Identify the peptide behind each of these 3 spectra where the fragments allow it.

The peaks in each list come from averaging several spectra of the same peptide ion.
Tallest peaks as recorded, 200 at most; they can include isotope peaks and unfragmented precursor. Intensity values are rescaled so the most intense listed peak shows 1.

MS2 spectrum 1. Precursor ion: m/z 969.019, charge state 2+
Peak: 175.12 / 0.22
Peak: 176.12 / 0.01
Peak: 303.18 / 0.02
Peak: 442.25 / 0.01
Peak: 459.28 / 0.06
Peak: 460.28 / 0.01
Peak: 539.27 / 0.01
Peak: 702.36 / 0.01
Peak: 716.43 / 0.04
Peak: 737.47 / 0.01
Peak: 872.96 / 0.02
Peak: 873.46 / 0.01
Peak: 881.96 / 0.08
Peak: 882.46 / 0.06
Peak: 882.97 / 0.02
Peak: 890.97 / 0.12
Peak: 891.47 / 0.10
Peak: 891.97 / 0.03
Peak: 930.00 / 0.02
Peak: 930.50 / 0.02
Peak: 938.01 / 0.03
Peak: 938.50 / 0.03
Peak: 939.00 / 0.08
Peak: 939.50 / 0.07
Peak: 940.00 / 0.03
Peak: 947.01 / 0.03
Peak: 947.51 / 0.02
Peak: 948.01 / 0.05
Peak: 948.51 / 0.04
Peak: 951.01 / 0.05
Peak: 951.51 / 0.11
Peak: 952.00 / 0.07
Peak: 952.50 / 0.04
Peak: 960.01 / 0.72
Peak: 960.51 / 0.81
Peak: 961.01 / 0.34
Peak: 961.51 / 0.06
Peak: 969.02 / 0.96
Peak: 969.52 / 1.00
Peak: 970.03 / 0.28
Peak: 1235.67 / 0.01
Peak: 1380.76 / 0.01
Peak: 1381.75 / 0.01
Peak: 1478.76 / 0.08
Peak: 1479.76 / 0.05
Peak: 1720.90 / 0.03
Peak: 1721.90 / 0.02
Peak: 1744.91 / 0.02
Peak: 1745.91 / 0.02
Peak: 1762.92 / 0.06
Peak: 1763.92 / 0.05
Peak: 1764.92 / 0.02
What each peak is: 175.12 y1+ | 459.28 y3+ | 702.36 y6+ | 737.47 b7+ | 1235.67 b12+ | 1478.76 b15+ | 1762.92 b17+ | 881.96 b17++ | 442.25 y3-NH3+ | 1744.91 b17-H2O+ | 872.96 b17-H2O++ | 960.01 prec-H2O++ | 969.02 prec++ | 176.12 y1+ iso1 | 460.28 y3+ iso1 | 873.46 b17-H2O++ iso1 | 882.46 b17++ iso1 | 882.97 b17++ iso2 | 960.51 prec-H2O++ iso1 | 961.01 prec-H2O++ iso2 | 961.51 prec-H2O++ iso3 | 969.52 prec++ iso1 | 970.03 prec++ iso2 | 1479.76 b15+ iso1 | 1745.91 b17-H2O+ iso1 | 1763.92 b17+ iso1 | 1764.92 b17+ iso2
Assignment: LVTPGIRPQGSEAGDQRR [low, 60%]

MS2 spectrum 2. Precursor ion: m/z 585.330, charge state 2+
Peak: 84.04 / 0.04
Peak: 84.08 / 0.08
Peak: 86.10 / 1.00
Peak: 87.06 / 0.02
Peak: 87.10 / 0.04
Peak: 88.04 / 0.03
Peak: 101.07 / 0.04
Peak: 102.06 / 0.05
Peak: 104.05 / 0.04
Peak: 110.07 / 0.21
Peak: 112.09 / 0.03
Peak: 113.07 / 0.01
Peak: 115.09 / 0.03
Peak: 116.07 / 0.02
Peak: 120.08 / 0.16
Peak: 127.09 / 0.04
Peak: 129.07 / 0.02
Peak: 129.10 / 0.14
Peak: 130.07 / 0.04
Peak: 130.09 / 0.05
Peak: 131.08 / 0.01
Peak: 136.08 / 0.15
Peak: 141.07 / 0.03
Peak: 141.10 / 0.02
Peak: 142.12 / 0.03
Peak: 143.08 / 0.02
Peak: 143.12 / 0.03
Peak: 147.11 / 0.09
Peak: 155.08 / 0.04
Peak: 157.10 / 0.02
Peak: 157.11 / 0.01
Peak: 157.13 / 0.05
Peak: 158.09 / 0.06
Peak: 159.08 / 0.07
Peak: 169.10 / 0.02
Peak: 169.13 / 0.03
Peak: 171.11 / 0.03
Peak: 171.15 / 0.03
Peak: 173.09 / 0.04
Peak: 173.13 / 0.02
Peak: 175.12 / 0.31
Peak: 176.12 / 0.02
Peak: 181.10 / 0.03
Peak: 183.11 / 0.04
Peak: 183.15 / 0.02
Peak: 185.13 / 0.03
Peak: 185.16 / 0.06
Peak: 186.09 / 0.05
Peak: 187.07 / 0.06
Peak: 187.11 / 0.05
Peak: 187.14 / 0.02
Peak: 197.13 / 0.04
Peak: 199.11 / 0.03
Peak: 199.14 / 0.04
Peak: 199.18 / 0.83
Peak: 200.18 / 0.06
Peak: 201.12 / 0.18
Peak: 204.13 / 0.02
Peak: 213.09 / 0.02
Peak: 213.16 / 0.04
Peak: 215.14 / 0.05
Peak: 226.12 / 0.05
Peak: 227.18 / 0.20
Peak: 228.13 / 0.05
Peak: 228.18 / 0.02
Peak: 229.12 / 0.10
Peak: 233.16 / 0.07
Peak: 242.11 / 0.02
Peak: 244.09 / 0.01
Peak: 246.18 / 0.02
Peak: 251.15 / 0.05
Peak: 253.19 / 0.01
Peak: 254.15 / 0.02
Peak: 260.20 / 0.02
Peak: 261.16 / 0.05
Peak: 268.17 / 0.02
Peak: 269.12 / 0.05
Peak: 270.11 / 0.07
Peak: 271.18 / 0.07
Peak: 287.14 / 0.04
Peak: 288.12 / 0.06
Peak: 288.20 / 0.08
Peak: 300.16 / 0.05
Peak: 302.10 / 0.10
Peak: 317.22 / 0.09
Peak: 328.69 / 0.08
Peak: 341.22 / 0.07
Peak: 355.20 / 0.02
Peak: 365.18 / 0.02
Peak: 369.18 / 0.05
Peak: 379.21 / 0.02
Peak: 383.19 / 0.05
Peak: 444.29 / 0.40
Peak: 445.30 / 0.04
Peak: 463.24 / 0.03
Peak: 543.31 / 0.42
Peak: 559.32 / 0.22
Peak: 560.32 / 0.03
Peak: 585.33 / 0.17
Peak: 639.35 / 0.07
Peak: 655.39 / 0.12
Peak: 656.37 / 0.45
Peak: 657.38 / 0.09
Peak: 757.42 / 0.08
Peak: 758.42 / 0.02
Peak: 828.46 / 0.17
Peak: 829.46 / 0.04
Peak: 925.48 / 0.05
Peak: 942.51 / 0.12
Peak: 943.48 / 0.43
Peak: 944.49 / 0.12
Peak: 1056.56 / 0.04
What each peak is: 175.12 y1+ | 288.20 y2+ | 444.29 y4+ | 559.32 y5+ | 656.37 y6+ | 328.69 y6++ | 757.42 y7+ | 379.21 y7++ | 828.46 y8+ | 943.48 y9+ | 1056.56 y10+ | 227.18 b2+ | 157.11 y1-H2O+ | 158.09 y1-NH3+ | 271.18 y2-NH3+ | 639.35 y6-NH3+ | 925.48 y9-H2O+ | 463.24 y9-H2O++ | 199.18 a2+ | 585.33 prec++ | 129.10 int. GV-CO | 155.08 int. AT-H2O | 157.10 int. GV | 159.08 int. N[Deamidated]A-CO | 171.11 int. TP-CO | 173.09 int. AT | 181.10 int. TP-H2O | 185.16 int. VI-CO | 187.07 int. N[Deamidated]A | 199.11 int. TP | 201.12 int. LN[Deamidated]-CO | 213.09 int. PN[Deamidated] | 213.16 int. VI | 229.12 int. LN[Deamidated] | 270.11 int. PN[Deamidated]G | 288.12 int. N[Deamidated]AT | 300.16 int. LN[Deamidated]A | 369.18 int. PN[Deamidated]GV | 86.10 imm. L/I | 112.09 imm. R-NH3 | 87.10 imm. L/I iso1 | 176.12 y1+ iso1 | 200.18 a2+ iso1 | 228.18 b2+ iso1 | 445.30 y4+ iso1 | 560.32 y5+ iso1 | 657.38 y6+ iso1 | 758.42 y7+ iso1 | 829.46 y8+ iso1 | 944.49 y9+ iso1
Assignment: LLN[Deamidated]ATPN[Deamidated]GVIR [very high, 99%]
Theoretical neutral mass: 1168.6452 Da
Cleavages seen: 9 of 10
Source protein: Cytosol non-specific dipeptidase (pepD, P15288)
Position in protein: 323-333

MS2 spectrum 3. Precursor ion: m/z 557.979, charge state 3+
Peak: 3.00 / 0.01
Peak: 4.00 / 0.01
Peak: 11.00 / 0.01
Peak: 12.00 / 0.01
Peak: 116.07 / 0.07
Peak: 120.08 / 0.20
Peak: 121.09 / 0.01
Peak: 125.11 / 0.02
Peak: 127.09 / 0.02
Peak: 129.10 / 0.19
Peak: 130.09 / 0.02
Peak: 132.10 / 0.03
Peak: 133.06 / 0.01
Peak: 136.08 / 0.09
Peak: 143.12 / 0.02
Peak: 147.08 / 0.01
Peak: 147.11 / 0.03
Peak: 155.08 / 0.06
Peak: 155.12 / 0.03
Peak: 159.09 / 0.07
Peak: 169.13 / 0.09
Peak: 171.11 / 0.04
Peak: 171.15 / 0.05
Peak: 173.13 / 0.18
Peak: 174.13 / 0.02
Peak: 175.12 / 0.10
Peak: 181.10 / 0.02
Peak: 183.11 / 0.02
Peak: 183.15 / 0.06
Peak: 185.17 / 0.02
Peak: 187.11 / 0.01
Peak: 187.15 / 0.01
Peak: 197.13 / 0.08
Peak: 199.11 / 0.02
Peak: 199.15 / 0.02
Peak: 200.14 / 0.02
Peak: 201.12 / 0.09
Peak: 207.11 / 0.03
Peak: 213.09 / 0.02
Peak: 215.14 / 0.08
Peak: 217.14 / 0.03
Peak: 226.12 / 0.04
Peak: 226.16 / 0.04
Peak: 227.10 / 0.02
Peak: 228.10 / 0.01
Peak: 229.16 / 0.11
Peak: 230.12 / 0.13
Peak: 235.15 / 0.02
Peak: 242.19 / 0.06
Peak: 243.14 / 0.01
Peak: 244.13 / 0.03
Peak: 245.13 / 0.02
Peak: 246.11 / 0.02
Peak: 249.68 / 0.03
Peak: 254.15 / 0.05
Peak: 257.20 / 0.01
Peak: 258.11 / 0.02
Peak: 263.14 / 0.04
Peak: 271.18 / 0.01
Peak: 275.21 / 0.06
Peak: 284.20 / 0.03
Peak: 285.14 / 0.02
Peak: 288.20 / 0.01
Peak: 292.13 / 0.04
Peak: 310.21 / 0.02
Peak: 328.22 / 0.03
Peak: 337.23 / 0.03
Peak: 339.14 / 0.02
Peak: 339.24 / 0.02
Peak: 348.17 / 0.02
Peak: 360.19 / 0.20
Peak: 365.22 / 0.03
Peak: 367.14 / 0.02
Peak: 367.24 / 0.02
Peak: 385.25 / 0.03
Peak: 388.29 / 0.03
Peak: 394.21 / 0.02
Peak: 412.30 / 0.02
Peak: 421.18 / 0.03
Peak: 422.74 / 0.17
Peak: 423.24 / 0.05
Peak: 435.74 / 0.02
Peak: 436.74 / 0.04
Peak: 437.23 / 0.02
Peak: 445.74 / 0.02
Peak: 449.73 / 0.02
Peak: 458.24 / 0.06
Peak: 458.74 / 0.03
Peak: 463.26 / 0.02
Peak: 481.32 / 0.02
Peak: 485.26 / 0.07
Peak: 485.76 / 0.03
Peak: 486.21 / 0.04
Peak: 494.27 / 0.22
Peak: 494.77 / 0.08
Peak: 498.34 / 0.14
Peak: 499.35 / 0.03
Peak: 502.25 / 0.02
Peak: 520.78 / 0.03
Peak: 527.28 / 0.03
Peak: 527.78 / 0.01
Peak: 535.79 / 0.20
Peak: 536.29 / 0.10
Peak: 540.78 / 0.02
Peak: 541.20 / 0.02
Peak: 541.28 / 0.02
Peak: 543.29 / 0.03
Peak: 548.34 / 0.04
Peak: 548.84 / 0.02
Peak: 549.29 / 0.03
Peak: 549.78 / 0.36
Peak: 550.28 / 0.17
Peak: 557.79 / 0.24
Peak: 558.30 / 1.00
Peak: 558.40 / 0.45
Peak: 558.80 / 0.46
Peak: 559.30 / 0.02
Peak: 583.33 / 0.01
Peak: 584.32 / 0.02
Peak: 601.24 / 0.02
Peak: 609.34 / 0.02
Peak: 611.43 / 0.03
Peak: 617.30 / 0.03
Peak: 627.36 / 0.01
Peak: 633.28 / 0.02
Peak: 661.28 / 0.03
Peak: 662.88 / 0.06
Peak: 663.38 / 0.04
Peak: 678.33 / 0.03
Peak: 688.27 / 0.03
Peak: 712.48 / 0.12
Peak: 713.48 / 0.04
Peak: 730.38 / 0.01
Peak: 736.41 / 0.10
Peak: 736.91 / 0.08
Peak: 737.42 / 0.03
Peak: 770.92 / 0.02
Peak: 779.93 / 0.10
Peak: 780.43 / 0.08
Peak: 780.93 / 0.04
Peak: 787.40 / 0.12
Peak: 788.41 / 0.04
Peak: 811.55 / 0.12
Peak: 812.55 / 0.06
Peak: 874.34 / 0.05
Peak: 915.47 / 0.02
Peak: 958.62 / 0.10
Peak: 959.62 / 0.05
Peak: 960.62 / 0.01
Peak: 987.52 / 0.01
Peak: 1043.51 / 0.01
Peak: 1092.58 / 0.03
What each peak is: 175.12 y1+ | 288.20 y2+ | 498.34 y4+ | 249.68 y4++ | 611.43 y5+ | 712.48 y6+ | 811.55 y7+ | 958.62 y8+ | 548.34 y9++ | 662.88 y12++ | 736.41 y13++ | 779.93 y14++ | 201.12 b2+ | 271.18 y2-NH3+ | 481.32 y4-NH3+ | 770.92 y14-H2O++ | 183.11 b2-H2O+ | 1043.51 b10-H2O+ | 173.13 a2+ | 292.13 int. SFG | 367.14 int. GGDH | 485.26 int. HFVT | 120.08 imm. F | 121.09 imm. F iso1 | 174.13 a2+ iso1 | 499.35 y4+ iso1 | 548.84 y9++ iso1 | 663.38 y12++ iso1 | 713.48 y6+ iso1 | 736.91 y13++ iso1 | 737.42 y13++ iso2 | 780.43 y14++ iso1 | 780.93 y14++ iso2 | 812.55 y7+ iso1 | 959.62 y8+ iso1 | 960.62 y8+ iso2
Assignment: LSFGGDHFVTLPLLR [very high, 99%]
Theoretical neutral mass: 1670.9144 Da
Cleavages seen: 11 of 14
Source protein: Agmatinase (speB, P60651)
Position in protein: 120-134

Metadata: The sample was prepared from Escherichia coli. Fragmentation technique: HCD.